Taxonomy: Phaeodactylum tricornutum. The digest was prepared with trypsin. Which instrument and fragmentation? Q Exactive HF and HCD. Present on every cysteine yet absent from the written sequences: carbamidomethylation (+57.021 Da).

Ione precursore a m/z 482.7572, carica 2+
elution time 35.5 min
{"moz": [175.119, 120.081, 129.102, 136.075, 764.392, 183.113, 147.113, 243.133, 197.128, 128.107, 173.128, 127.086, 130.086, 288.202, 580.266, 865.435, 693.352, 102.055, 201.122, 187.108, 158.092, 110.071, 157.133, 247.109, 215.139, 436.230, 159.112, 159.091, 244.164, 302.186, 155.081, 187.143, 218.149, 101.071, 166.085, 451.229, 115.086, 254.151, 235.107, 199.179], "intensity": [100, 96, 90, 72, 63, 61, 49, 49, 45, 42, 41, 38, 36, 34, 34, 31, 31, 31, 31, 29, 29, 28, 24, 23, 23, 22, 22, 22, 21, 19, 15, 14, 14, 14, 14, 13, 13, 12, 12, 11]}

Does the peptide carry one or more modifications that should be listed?
No, there is none to report.

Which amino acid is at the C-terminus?
That is arginine (R).

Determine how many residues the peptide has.
The peptide is 8 residues long.

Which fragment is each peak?
175.12 = y1 +R, 451.23 = y3 +FE, 580.27 = y4 +E, 693.35 = y5 +I, 764.39 = y6 +A, 865.44 = y7 +T, 201.12 = b2 +VT, 158.09 = y1-NH3, 183.11 = b2-H2O, 254.15 = b3-H2O, 173.13 = a2, 244.16 = a3, 215.14 = int(IE-CO), 243.13 = int(IE), 102.06 = E immonium, 120.08 = F immonium

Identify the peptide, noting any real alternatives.
VTAIEFER
Confidence: 99%
Other possibilities: none found

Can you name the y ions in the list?
y1, y3, y4, y5, y6 and y7.

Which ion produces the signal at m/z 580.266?
The peak at m/z 580.266 is the ion y4, which here means the last 4 residues (EFER), charge 1+.

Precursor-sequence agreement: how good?
Theoretical m/z = 482.7585, thus error = -2.8 ppm.